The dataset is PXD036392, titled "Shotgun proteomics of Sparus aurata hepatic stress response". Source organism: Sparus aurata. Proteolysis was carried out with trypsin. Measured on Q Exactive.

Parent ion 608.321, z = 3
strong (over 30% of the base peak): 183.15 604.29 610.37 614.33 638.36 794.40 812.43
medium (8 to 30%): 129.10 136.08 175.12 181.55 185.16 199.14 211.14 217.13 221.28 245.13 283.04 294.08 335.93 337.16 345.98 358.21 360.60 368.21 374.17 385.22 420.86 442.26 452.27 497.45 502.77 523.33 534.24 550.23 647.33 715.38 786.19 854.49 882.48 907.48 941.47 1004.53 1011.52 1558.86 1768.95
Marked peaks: {"y1": 175.12, "y4": 614.33, "y5": 715.38, "y6": 812.43, "y7": 941.47, "b3": 385.22, "b6": 638.36, "b7^2+": 368.21, "b8": 882.48, "b9": 1011.52, "a6": 610.37, "a8": 854.49, "internal PFE": 374.17, "Y immonium": 136.08}
Rank 1: DIRPGVPFEPTYIYR (99%)
Modifications: none; Formula: C86H127N21O23; Intensity explained: 42%; Backbone bonds with an ion: 8 of 14; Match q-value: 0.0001; Taxon: Sparus aurata; Order taken from the database: D1-R3, P4-V6, Y12-Y14